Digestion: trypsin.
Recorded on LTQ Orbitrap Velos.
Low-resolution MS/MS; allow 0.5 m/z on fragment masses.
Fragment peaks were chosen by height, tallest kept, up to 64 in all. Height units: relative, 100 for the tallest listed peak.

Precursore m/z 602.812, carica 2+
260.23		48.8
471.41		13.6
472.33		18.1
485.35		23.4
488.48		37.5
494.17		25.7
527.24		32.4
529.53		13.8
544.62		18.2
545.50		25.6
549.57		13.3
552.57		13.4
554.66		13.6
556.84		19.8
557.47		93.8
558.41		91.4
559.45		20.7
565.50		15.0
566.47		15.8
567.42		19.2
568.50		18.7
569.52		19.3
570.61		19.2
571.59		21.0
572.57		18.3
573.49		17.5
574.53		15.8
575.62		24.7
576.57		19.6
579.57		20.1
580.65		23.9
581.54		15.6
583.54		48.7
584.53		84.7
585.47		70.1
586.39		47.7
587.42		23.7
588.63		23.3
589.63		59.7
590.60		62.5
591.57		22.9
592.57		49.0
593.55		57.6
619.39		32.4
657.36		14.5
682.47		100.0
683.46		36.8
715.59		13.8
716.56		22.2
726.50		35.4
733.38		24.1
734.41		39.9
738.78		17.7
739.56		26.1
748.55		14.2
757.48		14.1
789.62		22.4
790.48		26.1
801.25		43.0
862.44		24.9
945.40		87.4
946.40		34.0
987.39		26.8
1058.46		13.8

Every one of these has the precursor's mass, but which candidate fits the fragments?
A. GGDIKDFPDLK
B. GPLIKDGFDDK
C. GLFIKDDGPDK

A: GGDIKDFPDLK. Compare the matched b and y ions: 14 for A, 5 for B and 6 for C.

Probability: 99%
Fragment matches: 945.40 b(9); 593.55 precursor-H2O++; 260.23 y(2); 734.41 y(6); 488.48 y(8)++; 946.40 b(9) isotope; 619.39 y(5); 862.44 y(7); 733.38 b(7); 472.33 y(4); 1058.46 b(10); 471.41 b(5)